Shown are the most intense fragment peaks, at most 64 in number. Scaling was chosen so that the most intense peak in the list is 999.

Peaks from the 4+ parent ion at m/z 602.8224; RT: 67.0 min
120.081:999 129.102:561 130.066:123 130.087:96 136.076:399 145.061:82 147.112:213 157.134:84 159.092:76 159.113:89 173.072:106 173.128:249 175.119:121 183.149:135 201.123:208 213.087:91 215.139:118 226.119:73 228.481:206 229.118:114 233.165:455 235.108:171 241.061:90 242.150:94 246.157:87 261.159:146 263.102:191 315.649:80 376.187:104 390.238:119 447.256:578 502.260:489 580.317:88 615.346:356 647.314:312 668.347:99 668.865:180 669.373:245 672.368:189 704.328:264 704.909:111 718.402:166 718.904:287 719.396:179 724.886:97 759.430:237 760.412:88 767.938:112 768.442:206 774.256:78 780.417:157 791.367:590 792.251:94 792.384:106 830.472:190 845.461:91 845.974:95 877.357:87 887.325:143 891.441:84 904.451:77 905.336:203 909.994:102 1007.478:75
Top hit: FLETVELQISLKNYDPQKDK
Posterior probability: 0.90
PTMs: none | Elemental formula: C109H174N26O35 | Theoretical neutral mass: 2407.2635 Da | Precursor mass error: -1.2 ppm | Matched intensity: 31% | Bonds covered: 8 of 19 | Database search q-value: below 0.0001 | From protein: Large ribosomal subunit protein uL1 (RPL10A, P62906) | Position in protein: 28-47 | Species: Homo sapiens | Measured neutral mass: 2407.260 Da | Residues whose order the peaks leave open: F1-L2, E3-E6, L7-Q8, S10-K12, N13-D15, P16-Q17, K18-D19
Fragment annotation:
120.081 immonium F
129.102 y1-H2O+
130.087 y1-NH3+
136.076 immonium Y
147.112 y1+
233.165 a2+
261.159 b2+
390.238 y3+
615.346 y5+
668.347 y11++
724.886 y12++
845.461 y14++
1007.478 y8+

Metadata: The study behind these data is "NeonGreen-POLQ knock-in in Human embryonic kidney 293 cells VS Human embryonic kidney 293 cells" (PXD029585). Sample source (organism): Homo sapiens. The sample: strain: HEK-293T; material: nuclear extract; extract: mNeonGreen-Trap immunoprecipitation. Protease: trypsin. Instrument: Orbitrap Exploris 480; fragmentation: HCD.